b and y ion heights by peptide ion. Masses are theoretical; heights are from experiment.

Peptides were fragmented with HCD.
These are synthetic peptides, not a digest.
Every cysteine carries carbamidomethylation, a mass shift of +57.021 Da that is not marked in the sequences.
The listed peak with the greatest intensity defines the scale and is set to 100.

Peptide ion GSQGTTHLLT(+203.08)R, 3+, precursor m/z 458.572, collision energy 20
842.473 1 y5
705.414 3 y4
615.328 54 y9 2+
592.330 3 y3
551.299 100 y8 2+
522.788 6 y7 2+
479.246 2 y2
472.264 4 y6 2+
421.740 2 y5 2+
330.141 2 b4
273.119 4 b3
145.061 23 b2

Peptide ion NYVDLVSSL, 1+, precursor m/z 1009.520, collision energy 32
791.393 3 b7
704.361 13 b6
605.293 57 b5
492.209 100 b4
405.234 2 y4
377.182 71 b3
306.166 7 y3
278.114 92 b2
219.134 5 y2

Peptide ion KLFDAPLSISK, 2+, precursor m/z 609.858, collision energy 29
1090.614 47 y10
1072.604 9 b10
985.572 14 b9
977.530 100 y9
872.488 13 b8
830.462 34 y8
785.456 6 b7
715.435 41 y7
644.398 43 y6
575.319 14 b5
536.805 3 b10 2+
504.282 20 b4
436.747 3 b8 2+
434.261 14 y4
389.255 11 b3
347.229 9 y3
242.186 26 b2
234.145 46 y2
147.113 14 y1

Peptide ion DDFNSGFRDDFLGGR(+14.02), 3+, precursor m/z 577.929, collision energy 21
1316.518 3 b11
1169.449 3 b10
808.876 2 y14 2+
793.384 2 y7
751.363 79 y13 2+
715.305 4 b12 2+
677.829 100 y12 2+
658.763 6 b11 2+
620.807 71 y11 2+
585.228 4 b10 2+
579.205 7 b5
577.291 49 y10 2+
563.330 6 y5
548.780 8 y9 2+
527.715 1 b9 2+
492.173 6 b4
475.246 9 y8 2+
470.201 2 b8 2+
416.262 14 y4
378.130 10 b3
303.178 26 y3
282.169 2 y5 2+
246.156 1 y2
231.061 27 b2
208.634 2 y4 2+